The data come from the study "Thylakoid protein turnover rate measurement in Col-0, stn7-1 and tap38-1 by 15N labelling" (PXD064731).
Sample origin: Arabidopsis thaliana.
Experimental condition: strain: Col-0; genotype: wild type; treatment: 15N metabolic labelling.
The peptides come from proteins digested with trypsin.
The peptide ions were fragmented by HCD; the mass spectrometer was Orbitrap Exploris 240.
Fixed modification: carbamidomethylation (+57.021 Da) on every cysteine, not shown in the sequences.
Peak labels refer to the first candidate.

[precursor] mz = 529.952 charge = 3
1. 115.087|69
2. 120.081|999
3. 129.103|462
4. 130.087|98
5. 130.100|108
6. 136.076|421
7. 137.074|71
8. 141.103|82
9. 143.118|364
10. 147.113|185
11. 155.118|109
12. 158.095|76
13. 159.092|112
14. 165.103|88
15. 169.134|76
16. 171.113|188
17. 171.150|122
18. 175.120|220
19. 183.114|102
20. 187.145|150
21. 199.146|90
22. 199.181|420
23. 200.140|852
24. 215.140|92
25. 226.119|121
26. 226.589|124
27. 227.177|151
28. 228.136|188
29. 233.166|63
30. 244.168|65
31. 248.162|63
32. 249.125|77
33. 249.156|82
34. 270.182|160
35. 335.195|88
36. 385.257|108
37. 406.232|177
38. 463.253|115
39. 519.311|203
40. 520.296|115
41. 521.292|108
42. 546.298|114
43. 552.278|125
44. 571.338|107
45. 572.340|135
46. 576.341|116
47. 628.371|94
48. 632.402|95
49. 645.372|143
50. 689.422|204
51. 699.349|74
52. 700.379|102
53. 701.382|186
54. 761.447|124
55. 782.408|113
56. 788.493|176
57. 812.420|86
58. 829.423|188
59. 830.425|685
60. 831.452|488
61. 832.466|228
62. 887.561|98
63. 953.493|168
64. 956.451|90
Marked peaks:
- 120.08: imm F
- 129.10: y1-H2O
- 130.09: y1-NH3
- 147.11: y1
- 248.16: y2
- 335.20: y3
- 406.23: y4
- 519.31: y5
- 552.28: b5
- 632.40: y6
- 699.35: b6
- 761.45: y7
- 956.45: b8
Proposed sequence: TN[-17.0265]KPQFQEIIASTK
Confidence: tentative, 60%
Alternatives: TNKPQ[-17.0265]FQEIIASTK - doubtful, 10%
Precursor neutral mass: 1586.834 Da